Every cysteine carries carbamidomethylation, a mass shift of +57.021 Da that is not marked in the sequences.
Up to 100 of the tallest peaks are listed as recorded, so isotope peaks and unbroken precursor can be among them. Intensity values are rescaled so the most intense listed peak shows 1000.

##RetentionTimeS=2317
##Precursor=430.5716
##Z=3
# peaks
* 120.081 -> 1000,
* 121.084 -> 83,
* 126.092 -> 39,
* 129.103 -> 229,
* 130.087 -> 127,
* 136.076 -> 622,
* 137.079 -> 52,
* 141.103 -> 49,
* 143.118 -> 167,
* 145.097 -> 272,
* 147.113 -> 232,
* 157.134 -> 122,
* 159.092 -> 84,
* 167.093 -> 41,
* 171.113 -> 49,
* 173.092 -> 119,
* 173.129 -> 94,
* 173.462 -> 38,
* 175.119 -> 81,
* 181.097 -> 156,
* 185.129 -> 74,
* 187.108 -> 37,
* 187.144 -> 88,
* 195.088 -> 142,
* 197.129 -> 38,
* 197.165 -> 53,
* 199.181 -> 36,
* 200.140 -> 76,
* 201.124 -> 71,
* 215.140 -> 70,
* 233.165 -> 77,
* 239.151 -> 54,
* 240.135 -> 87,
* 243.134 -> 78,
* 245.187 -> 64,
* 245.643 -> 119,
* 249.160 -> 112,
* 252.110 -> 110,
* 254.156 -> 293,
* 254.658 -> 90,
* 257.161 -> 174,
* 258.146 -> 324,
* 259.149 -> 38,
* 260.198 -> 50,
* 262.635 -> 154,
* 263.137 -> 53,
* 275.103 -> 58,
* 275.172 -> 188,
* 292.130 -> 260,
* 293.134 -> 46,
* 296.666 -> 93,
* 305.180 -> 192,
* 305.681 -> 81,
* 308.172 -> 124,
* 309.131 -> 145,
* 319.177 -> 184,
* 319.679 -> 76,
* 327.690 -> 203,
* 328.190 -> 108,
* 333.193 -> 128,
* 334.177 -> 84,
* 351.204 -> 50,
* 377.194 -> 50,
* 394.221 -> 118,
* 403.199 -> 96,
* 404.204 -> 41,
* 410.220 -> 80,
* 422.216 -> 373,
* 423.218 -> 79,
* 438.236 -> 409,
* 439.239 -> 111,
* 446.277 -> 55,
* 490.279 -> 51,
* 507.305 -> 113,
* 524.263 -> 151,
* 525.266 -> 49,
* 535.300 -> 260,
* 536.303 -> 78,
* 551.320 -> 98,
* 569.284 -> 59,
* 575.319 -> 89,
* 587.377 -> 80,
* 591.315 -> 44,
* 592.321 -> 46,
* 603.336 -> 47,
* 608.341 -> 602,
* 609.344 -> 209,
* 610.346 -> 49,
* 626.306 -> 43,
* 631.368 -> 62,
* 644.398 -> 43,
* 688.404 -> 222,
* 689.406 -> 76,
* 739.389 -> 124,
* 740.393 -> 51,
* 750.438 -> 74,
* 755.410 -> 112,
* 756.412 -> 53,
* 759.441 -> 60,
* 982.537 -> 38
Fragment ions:
120.081	imm F
121.084	imm F iso1
129.103	y1-H2O
130.087	y1-NH3
136.076	imm Y
137.079	imm Y iso1
143.118	a2
147.113	y1
167.093	internal GH-CO
171.113	b2
195.088	internal GH
252.110	internal HN
257.161	y2-H2O
258.146	y2-NH3
259.149	y2-NH3 iso1
275.172	y2
292.130	internal YQ
293.134	internal YQ iso1
308.172	b3
309.131	internal GHN
334.177	internal GLY
394.221	a4
422.216	b4
423.218	b4 iso1
438.236	y3
439.239	y3 iso1
507.305	a5
535.300	b5
536.303	b5 iso1
551.320	y4
591.315	y5-NH3
608.341	y5
609.344	y5 iso1
610.346	y5 iso2
739.389	b7
740.393	b7 iso1
755.410	y6
756.412	y6 iso1
982.537	y8
Likeliest peptide: LGHNLFGLYQK (99%)
Molecular formula: C61H92N16O15; Theoretical neutral mass: 1288.6928 Da; Intensity explained: 57%; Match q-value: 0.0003

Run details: The sample: organism: mouse gut microbiome with Escherichia coli spike-in; material: feces peptides spiked with E. coli peptides; treatment: 13C-labeled E. coli peptide spike-in; dose: 2 atom% 13C. For digestion, trypsin was used. MS2 spectra: HCD, acquired on Orbitrap Fusion.